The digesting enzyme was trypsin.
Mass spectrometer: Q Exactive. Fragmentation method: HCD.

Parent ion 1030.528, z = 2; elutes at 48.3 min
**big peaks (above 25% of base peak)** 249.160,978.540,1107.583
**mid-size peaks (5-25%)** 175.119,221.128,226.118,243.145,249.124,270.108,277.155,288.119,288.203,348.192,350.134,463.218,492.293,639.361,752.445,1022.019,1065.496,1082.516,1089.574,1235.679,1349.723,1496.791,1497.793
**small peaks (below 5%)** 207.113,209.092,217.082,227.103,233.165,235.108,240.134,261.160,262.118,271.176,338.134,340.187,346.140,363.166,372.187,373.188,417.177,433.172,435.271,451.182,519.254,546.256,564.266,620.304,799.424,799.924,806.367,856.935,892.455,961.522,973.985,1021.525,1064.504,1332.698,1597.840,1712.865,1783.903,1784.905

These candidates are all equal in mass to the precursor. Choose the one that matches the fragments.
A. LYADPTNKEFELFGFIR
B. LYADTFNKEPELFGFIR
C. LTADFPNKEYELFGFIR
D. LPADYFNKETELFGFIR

The answer is LYADTFNKEPELFGFIR, option B. Count of matched b and y ions: 16 for A, 23 for B, 7 for C and 7 for D.

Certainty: very strong, 99%
Marked peaks:
y1 175.119
int(YA-CO) 207.113
int(EP-H2O) 209.092
int(DT) 217.082
int(TF-CO) 221.128
int(EP) 227.103
int(LF-CO) 233.165
int(YA) 235.108
int(NK) 243.145
int(TF) 249.124
a2 249.160
int(LF) 261.160
int(FN) 262.118
int(ADT-H2O) 270.108
y2-NH3 271.176
b2 277.155
int(ADT) 288.119
y2 288.203
int(PEL) 340.187
b3 348.192
int(YAD) 350.134
int(TFN) 363.166
int(NKE) 372.187
y3 435.271
int(YADT) 451.182
b4 463.218
y4 492.293
int(FNKE) 519.254
b5-H2O 546.256
b5 564.266
y5 639.361
y6 752.445
y13++ 799.424
y13++ 13C 799.924
y14++ 856.935
y15++ 892.455
y8-NH3 961.522
y16++ 973.985
y8 978.540
precursor-H2O++ 1021.525
precursor-NH3++ 1022.019
b9-H2O 1064.504
b9-NH3 1065.496
b9 1082.516
y9-H2O 1089.574
y9 1107.583
y10 1235.679
y11-NH3 1332.698
y11 1349.723
y12 1496.791
y12 13C 1497.793
y13 1597.840
y14 1712.865
y15 1783.903
y15 13C 1784.905